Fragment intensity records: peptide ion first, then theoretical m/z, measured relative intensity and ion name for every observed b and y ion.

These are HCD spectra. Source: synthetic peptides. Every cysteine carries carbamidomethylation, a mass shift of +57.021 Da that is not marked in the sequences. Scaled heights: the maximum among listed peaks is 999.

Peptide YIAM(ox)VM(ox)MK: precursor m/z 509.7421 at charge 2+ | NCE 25
147.113 / 14 [y1], 277.155 / 234 [b2], 278.153 / 40 [y2], 336.150 / 4 [y5++], 348.192 / 32 [b3], 371.668 / 61 [y6++],
425.189 / 29 [y3], 428.210 / 44 [y7++], 495.227 / 15 [b4], 524.257 / 58 [y4], 594.296 / 6 [b5], 671.292 / 86 [y5],
741.331 / 5 [b6], 742.330 / 999 [y6], 855.414 / 71 [y7], 872.371 / 2 [b7]

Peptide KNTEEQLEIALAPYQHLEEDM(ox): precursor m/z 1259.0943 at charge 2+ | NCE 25
243.145 / 15 [b2], 281.080 / 11 [y2], 344.193 / 12 [b3], 410.123 / 12 [y3], 473.235 / 45 [b4], 539.165 / 26 [y4],
602.278 / 70 [b5], 652.249 / 53 [y5], 730.337 / 72 [b6], 789.308 / 130 [y6], 843.421 / 164 [b7], 917.367 / 49 [y7],
933.473 / 45 [b16++], 972.463 / 204 [b8], 990.015 / 147 [b17++], 1054.537 / 235 [b18++], 1080.430 / 20 [y8], 1085.547 / 413 [b9],
1119.058 / 238 [b19++], 1138.025 / 17 [y19++], 1156.584 / 239 [b10], 1176.571 / 546 [b20++], 1177.483 / 999 [y9], 1195.047 / 71 [y20++],
1248.520 / 410 [y10], 1269.668 / 385 [b11], 1340.706 / 497 [b12], 1361.604 / 83 [y11], 1432.641 / 92 [y12]

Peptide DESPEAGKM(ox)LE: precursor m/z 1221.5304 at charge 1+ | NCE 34
245.077 / 289 [b2], 332.109 / 333 [b3], 408.180 / 330 [y3], 429.162 / 95 [b4], 536.275 / 539 [y4], 558.204 / 327 [b5],
593.296 / 712 [y5], 629.241 / 674 [b6], 664.333 / 713 [y6], 686.263 / 551 [b7], 793.376 / 84 [y7], 814.358 / 282 [b8],
890.429 / 999 [y8], 961.393 / 448 [b9], 977.461 / 299 [y9], 1074.477 / 219 [b10]

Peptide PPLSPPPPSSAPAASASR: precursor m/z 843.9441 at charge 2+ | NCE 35
175.119 / 316 [y1], 195.113 / 178 [b2], 308.197 / 242 [b3], 395.229 / 552 [b4], 492.282 / 61 [b5], 501.254 / 67 [y11++],
549.781 / 786 [y12++], 562.294 / 45 [y6], 598.307 / 612 [y13++], 646.833 / 999 [y14++], 659.347 / 175 [y7], 686.387 / 45 [b7],
690.349 / 65 [y15++], 730.384 / 78 [y8], 795.418 / 59 [y17++], 817.416 / 65 [y9], 904.448 / 67 [y10], 1001.501 / 210 [y11],
1098.554 / 357 [y12], 1195.607 / 514 [y13], 1196.631 / 179 [b13], 1292.659 / 639 [y14], 1379.691 / 170 [y15], 1492.775 / 62 [y16]

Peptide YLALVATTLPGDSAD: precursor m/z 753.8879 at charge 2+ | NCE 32
134.045 / 57 [y1], 205.082 / 91 [y2], 277.155 / 145 [b2], 292.114 / 22 [y3], 348.192 / 263 [b3], 461.276 / 121 [b4],
464.162 / 13 [y5], 560.344 / 62 [b5], 561.215 / 999 [y6], 631.381 / 64 [b6], 674.299 / 89 [y7], 732.429 / 12 [b7],
833.477 / 30 [b8]

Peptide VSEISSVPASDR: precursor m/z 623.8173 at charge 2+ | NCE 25
175.119 / 20 [y1], 187.108 / 72 [b2], 290.146 / 9 [y2], 316.150 / 289 [b3], 377.178 / 15 [y3], 409.704 / 5 [y8++],
429.234 / 150 [b4], 448.215 / 16 [y4], 466.246 / 15 [y9++], 516.266 / 65 [b5], 530.767 / 37 [y10++], 545.268 / 999 [y5],
574.283 / 26 [y11++], 603.298 / 46 [b6], 644.336 / 147 [y6], 702.367 / 62 [b7], 731.368 / 300 [y7], 818.400 / 795 [y8],
931.484 / 187 [y9], 1060.527 / 57 [y10], 1147.559 / 37 [y11]

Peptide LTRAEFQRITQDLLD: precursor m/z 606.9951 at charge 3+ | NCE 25
134.045 / 71 [y1], 247.129 / 139 [y2], 360.213 / 4 [y3], 487.269 / 114 [y8++], 501.778 / 7 [b8++], 551.299 / 3 [y9++],
558.320 / 12 [b9++], 571.320 / 6 [b5], 608.844 / 15 [b10++], 672.873 / 33 [b11++], 730.386 / 657 [b12++], 786.928 / 999 [b13++],
843.470 / 185 [b14++]

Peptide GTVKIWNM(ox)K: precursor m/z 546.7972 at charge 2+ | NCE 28
147.113 / 228 [y1], 159.076 / 203 [b2], 258.145 / 44 [b3], 294.148 / 246 [y2], 386.240 / 310 [b4], 400.227 / 43 [b7++],
408.191 / 377 [y3], 418.228 / 619 [y6++], 467.763 / 480 [y7++], 473.744 / 74 [b8++], 499.324 / 588 [b5], 518.286 / 131 [y8++],
594.270 / 896 [y4], 685.403 / 180 [b6], 707.354 / 999 [y5], 799.446 / 180 [b7], 835.449 / 626 [y6], 934.518 / 141 [y7],
946.482 / 75 [b8]

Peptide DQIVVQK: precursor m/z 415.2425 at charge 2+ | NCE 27
147.113 / 496 [y1], 244.093 / 999 [b2], 275.171 / 277 [y2], 357.177 / 165 [b3], 374.240 / 410 [y3], 456.245 / 39 [b4],
473.308 / 812 [y4], 586.392 / 927 [y5]

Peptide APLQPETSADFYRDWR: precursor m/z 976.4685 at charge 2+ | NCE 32
169.097 / 87 [b2], 175.119 / 999 [y1], 282.181 / 34 [b3], 361.198 / 297 [y2], 410.240 / 148 [b4], 476.225 / 51 [y3],
658.805 / 56 [y10++], 771.852 / 113 [y12++], 835.882 / 42 [y13++], 892.424 / 42 [y14++], 940.950 / 88 [y15++], 942.458 / 155 [y6],
1010.479 / 54 [b10], 1542.697 / 55 [y12], 1591.739 / 155 [b14]

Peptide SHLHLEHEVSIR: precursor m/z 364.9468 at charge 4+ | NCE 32
144.605 / 2 [y2++], 175.119 / 375 [y1], 188.121 / 17 [y3++], 225.098 / 334 [b2], 237.655 / 6 [y4++], 238.124 / 45 [b4++],
247.473 / 24 [y6+++], 285.480 / 48 [b7+++], 288.203 / 135 [y2], 290.487 / 3 [y7+++], 294.666 / 13 [b5++], 302.177 / 11 [y5++],
328.495 / 26 [b8+++], 338.182 / 152 [b3], 359.188 / 37 [b6++], 361.517 / 2 [b9+++], 370.706 / 174 [y6++], 373.868 / 40 [y9+++],
375.235 / 999 [y3], 390.528 / 2 [b10+++], 411.563 / 9 [y10+++], 427.717 / 225 [b7++], 428.223 / 122 [b11+++], 435.227 / 25 [y7++],
474.303 / 241 [y4], 475.241 / 79 [b4], 491.769 / 25 [y8++], 492.238 / 50 [b8++], 541.773 / 3 [b9++], 588.325 / 49 [b5],
603.346 / 122 [y5], 616.841 / 4 [y10++], 717.368 / 117 [b6], 740.405 / 30 [y6], 854.427 / 11 [b7], 869.448 / 19 [y7],
982.532 / 10 [y8]

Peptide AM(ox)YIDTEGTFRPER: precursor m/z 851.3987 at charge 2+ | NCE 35
175.119 / 503 [y1], 219.080 / 238 [b2], 304.162 / 26 [y2], 382.143 / 97 [b3], 401.214 / 275 [y3], 431.730 / 271 [y7++],
496.251 / 88 [y8++], 546.775 / 999 [y9++], 604.289 / 70 [y10++], 660.831 / 61 [y11++], 704.384 / 17 [y5], 742.362 / 173 [y12++],
862.453 / 80 [y7], 991.496 / 13 [y8], 1092.543 / 50 [y9], 1207.570 / 89 [y10], 1320.654 / 38 [y11]

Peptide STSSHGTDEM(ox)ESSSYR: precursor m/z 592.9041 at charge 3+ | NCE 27
175.119 / 50 [y1], 189.087 / 226 [b2], 256.627 / 14 [y4++], 300.143 / 32 [y5++], 338.182 / 68 [y2], 364.664 / 13 [y6++],
387.157 / 13 [b8++], 425.214 / 192 [y3], 438.182 / 213 [y7++], 451.678 / 126 [b9++], 500.210 / 52 [b5], 502.703 / 38 [y8++],
512.246 / 600 [y4], 525.196 / 278 [b10++], 557.231 / 17 [b6], 560.217 / 51 [y9++], 589.717 / 183 [b11++], 599.278 / 999 [y5],
633.233 / 60 [b12++], 639.251 / 5 [y11++], 658.279 / 62 [b7], 676.749 / 7 [b13++], 707.781 / 70 [y12++], 728.321 / 689 [y6],
751.297 / 53 [y13++], 773.306 / 237 [b8], 794.813 / 484 [y14++], 845.336 / 48 [y15++], 875.356 / 86 [y7], 902.349 / 375 [b9],
1004.399 / 14 [y8], 1049.384 / 105 [b10], 1119.426 / 8 [y9], 1178.427 / 30 [b11], 1277.495 / 17 [y11]